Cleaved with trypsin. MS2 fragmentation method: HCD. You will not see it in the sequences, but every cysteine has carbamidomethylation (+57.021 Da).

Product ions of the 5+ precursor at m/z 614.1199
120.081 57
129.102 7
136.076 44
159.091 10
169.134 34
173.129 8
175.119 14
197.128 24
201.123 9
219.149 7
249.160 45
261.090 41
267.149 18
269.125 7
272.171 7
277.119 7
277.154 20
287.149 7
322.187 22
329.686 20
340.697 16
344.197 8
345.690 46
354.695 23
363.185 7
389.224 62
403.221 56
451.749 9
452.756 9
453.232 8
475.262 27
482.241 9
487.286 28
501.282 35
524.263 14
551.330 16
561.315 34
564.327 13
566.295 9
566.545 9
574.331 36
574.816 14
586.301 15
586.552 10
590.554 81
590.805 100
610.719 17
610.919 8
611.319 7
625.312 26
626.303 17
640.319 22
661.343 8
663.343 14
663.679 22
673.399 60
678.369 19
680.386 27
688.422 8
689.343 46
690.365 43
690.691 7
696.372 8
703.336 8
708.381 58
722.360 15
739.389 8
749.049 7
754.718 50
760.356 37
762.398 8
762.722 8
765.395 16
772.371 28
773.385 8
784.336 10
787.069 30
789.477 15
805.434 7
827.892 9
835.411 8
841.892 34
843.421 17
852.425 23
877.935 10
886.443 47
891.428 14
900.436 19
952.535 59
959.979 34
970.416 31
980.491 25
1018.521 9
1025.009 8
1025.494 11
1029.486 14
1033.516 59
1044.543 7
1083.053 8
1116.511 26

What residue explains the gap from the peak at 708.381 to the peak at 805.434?
That is a gap of 97.053, so it matches proline (P) (residue mass 97.053).

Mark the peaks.
175.119 = y1 +R | 322.187 = y2 +F | 564.327 = y4 +NK | 678.369 = y5 +N | 765.395 = y6 +S | 852.425 = y7 +S | 980.491 = y8 +Q | 590.805 = y10^2 +TV | 886.443 = y15^2 | 959.979 = y16^2 +F | 640.319 = y16^3 | 1033.516 = y17^2 +F | 689.343 = y17^3 | 1083.053 = y18^2 +V | 722.360 = y18^3 | 754.718 = y19^3 +P | 787.069 = y20^3 +P | 561.315 = b4 | 708.381 = b5 +F | 354.695 = b5^2 | 805.434 = b6 +P | 403.221 = b6^2 | 451.749 = b7^2 +P | 501.282 = b8^2 +V | 574.816 = b9^2 +F | 663.343 = b16^3 | 696.372 = b17^3 +V | 661.343 = y5-17 | 835.411 = y7-17 | 877.935 = y15-17^2 | 1025.009 = y17-17^2 | 287.149 = b2-17 | 690.365 = b5-18 | 345.690 = b5-18^2 | 680.386 = a5 | 610.719 = precursor-17^5 | 169.134 = internal PV-28 | 173.129 = internal TV-28 | 197.128 = internal PV | 201.123 = internal TV | 344.197 = internal PVF | 120.081 = immonium F | 610.919 = precursor-17^5+i | 663.679 = b16^3+i

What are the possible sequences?
FREKFPPVFFSSFRNTVQSSNNKFR
Match confidence: very strong, 99%

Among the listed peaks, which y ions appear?
y1, y2, y4, y5, y6, y7, y8, y10, y15, y16, y17, y18, y19 and y20.

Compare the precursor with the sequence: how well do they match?
The error is +0.2 ppm, given a calculated m/z of 614.1198.

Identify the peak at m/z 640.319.
The peak at m/z 640.319 belongs to y16^3, i.e. the last 16 residues (FSSFRNTVQSSNNKFR), charge 3+.